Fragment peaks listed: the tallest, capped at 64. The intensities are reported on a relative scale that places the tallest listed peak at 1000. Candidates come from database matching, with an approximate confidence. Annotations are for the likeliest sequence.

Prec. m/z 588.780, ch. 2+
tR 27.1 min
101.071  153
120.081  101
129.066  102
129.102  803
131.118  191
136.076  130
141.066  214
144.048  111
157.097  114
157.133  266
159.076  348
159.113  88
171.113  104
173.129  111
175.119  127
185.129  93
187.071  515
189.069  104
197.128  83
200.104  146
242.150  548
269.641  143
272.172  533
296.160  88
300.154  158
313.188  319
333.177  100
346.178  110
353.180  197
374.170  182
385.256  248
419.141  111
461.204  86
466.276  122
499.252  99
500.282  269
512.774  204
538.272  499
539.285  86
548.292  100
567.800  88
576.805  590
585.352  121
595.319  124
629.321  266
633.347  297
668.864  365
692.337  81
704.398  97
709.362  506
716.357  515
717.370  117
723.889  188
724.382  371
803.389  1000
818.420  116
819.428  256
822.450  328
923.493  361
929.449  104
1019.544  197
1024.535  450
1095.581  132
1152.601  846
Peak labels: 175.119 y1, 272.172 y2, 385.256 y3, 500.282 y4, 629.321 y5, 716.357 y6, 803.389 y7, 374.170 b3, 461.204 b4, 346.178 a3, 419.141 SSED internal, 101.071 Imm-Q, 136.076 Imm-Y
Top candidate: (pyro)-QYVSSEDIPR
Confidence: firm
PTMs: cyclisation to pyroglutamate on the N-terminus
Matched intensity: 24%
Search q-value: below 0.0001
Protein: Small ribosomal subunit protein uS8 (rpsH, B2UQM4)
Residues: 88-97
Neutral mass: 1175.545 Da
Looks chimeric with: GELQAIGATTLNEYRK, charge 3, m/z 588.65; its peaks: 187.071 b2, 300.154 b3, 466.276 y3, 499.252 b5, 595.319 y4, 709.362 y5, 822.450 y6, 923.493 y7, 1095.581 y9, 1152.601 y10

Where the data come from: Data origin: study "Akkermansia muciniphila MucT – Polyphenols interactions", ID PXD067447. The sample comes from Akkermansia muciniphila ATCC BAA-835. The sample: strain: MucT (ATCC BAA-835); material: cells; medium: basal medium; treatment: vehicle control; time: 21 h. Protein cleavage by trypsin. The mass spectrometer used was Orbitrap Exploris 480, with HCD as the fragmentation method.